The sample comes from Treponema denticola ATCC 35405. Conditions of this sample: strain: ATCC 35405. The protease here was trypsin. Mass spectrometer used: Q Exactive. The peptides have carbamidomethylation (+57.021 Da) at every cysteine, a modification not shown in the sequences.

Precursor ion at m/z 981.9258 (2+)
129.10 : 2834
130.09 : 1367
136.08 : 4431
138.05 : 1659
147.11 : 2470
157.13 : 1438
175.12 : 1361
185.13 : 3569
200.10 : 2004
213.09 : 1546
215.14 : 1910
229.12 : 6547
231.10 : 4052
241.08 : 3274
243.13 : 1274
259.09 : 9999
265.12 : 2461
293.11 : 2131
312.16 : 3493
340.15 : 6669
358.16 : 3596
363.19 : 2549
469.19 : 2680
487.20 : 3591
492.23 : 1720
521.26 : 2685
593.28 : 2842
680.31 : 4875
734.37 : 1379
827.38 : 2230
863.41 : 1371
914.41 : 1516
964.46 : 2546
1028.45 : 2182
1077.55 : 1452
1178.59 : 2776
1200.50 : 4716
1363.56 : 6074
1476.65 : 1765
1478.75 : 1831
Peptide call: EEVEIYGDNSFSTESEK
ID confidence: confident
Share of listed intensity explained: 72%
Cleavages seen: 13 of 16
From protein: Modulator of DNA gyrase family protein (TDE_1310, Q73N46)
Location: 184-200
Protein's organism: Treponema denticola
Peak labels:
  147.11 y1
  363.19 y3
  492.23 y4
  593.28 y5
  680.31 y6
  827.38 y7
  914.41 y8
  1028.45 y9
  1200.50 y11
  1363.56 y12
  1476.65 y13
  259.09 b2
  358.16 b3
  487.20 b4
  129.10 y1-H2O
  130.09 y1-NH3
  241.08 b2-H2O
  340.15 b3-H2O
  469.19 b4-H2O
  231.10 a2
  215.14 internal-EI-CO
  229.12 internal-EV
  243.13 internal-EI
  136.08 imm. Y